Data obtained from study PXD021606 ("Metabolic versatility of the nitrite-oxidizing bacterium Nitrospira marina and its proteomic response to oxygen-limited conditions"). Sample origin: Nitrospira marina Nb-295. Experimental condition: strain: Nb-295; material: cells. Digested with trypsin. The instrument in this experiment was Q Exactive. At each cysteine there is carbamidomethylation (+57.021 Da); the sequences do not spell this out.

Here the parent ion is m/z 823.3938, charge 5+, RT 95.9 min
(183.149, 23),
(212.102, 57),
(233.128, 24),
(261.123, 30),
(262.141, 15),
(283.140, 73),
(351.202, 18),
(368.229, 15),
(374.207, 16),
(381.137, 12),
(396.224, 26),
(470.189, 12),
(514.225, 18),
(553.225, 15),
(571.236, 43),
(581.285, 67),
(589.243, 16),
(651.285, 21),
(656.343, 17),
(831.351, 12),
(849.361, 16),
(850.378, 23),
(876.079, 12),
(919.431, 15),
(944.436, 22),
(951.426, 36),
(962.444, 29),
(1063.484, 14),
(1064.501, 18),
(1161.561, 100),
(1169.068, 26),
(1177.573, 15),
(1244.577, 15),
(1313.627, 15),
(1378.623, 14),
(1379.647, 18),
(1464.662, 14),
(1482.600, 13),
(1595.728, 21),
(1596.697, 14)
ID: GPECTPYLPNAIM[Oxidation]TTNPYVRPDDYGIPITAQHHDDK
Match probability: 0.85
Mods: oxidation on M13
Calculated monoisotopic mass: 4111.9044 Da
Error: +6.9 ppm
Explained intensity: 48%
Cleavages seen: 9 of 35
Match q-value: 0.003
Precursor neutral mass: 4111.933 Da
Cleavage: one end was not made by the enzyme
Residues the ladder does not order: G1-I12, M13-N16, P17-I26, A30-Q31, H33-D34, D35-K36
Annotated peaks: y10 = 1161.561, PNA internal = 283.140, y10 2+ = 581.285, y8 = 951.426, LPNA internal = 396.224, y20 2+ = 1169.068, y7 = 850.378, y5 = 651.285, y9 = 1064.501, y4 = 514.225, PYLPNA internal = 656.343, PYL internal = 374.207, y2 = 262.141, b12 = 1313.627